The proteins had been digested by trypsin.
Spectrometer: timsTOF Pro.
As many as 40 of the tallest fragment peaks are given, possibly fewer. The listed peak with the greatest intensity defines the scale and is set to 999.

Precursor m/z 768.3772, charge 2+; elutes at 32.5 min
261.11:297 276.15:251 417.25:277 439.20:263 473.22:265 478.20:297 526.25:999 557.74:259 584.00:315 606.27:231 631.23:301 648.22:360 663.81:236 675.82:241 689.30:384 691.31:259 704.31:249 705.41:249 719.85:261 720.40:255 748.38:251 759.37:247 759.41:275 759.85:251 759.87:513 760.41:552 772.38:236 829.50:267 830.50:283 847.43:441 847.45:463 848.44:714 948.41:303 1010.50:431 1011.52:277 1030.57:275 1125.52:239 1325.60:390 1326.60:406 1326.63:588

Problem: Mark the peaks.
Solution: 276.15 y2, 526.25 b5, 689.30 b6, 719.85 y13++, 759.37 prec-H2O++, 759.87 prec-NH3++, 760.41 y7, 847.45 y8, 1010.50 y9, 1125.52 y10, 1325.60 y12, 1326.60 y12 M+1

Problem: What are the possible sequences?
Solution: PLAEDYSGNISLEK - 99%

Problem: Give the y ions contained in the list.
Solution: y2, y7, y8, y9, y10, y12 and y13.

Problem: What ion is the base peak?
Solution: m/z 526.25 = b5; the first 5 residues (PLAED), charge 1+.

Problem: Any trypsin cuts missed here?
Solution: None.

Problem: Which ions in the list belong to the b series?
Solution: b5 and b6.